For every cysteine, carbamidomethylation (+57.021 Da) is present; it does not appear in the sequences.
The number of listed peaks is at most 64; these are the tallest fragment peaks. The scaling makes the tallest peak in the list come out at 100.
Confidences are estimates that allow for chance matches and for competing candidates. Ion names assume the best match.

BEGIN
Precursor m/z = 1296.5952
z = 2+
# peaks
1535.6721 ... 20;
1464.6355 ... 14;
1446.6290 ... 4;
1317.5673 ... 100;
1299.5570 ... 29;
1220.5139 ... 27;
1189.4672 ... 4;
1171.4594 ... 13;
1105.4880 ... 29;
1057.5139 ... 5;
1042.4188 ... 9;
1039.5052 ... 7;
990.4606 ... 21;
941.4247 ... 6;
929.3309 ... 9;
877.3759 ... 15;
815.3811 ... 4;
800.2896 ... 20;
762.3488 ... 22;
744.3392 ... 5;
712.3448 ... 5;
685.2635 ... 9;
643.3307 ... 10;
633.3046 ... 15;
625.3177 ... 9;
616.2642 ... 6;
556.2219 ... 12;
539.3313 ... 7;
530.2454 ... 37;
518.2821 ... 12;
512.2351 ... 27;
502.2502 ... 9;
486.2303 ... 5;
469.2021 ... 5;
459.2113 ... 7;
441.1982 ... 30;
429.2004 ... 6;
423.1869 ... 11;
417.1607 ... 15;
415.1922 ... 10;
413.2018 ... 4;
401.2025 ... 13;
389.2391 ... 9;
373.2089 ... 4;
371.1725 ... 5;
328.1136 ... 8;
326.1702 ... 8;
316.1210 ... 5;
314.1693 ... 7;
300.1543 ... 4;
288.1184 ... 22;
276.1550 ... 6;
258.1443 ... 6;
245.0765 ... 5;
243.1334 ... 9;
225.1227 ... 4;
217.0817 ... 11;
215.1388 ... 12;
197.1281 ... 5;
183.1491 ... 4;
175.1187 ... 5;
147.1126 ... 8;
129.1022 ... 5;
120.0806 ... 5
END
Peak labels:
- 147.1126: y1 +K
- 276.1550: y2 +E
- 389.2391: y3 +L
- 518.2821: y4 +E
- 633.3046: y5 +D
- 762.3488: y6 +E
- 877.3759: y7 +D
- 990.4606: y8 +I
- 1105.4880: y9 +D
- 1220.5139: y10 +N[Deamidated]
- 1317.5673: y11 +P
- 1464.6355: y12 +F
- 1535.6721: y13 +A
- 243.1334: b2 +EI
- 459.2113: b4 +TD
- 530.2454: b5 +A
- 643.3307: b6 +I
- 1057.5139: b10
- 129.1022: y1-H2O
- 258.1443: y2-H2O
- 744.3392: y6-H2O
- 1299.5570: y11-H2O
- 1446.6290: y12-H2O
- 225.1227: b2-H2O
- 326.1702: b3-H2O
- 441.1982: b4-H2O
- 512.2351: b5-H2O
- 625.3177: b6-H2O
- 712.3448: b7-H2O
- 941.4247: b9-NH3
- 1039.5052: b10-H2O
- 215.1388: a2
- 502.2502: a5
- 217.0817: TD internal
- 245.0765: DE internal
- 288.1184: TDA internal
- 300.1543: DAI internal
- 328.1136: PN[Deamidated]D internal
- 401.2025: ITDA internal
- 415.1922: SNNV internal
- 556.2219: PN[Deamidated]DID internal
- 685.2635: PN[Deamidated]DIDE internal
- 120.0806: immonium F
Best match: EITDAISNNVAFPN[Deamidated]DIDEDELEK - 0.99
Formula: C110H170N26O46
Monoisotopic mass: 2591.1763 Da
Explained intensity: 81%
Backbone bonds with an ion: 17 of 22
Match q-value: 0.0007
Precursor neutral mass: 2591.176 Da
Residues whose order the peaks leave open: E1-I2, T3-D4, S7-V10

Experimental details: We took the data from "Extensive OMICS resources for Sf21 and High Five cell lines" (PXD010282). The study covers Spodoptera frugiperda and Trichoplusia ni. The protein sample was treated with trypsin for digestion. Processing: isotope clusters collapsed and converted to charge 1; other peaks left as measured.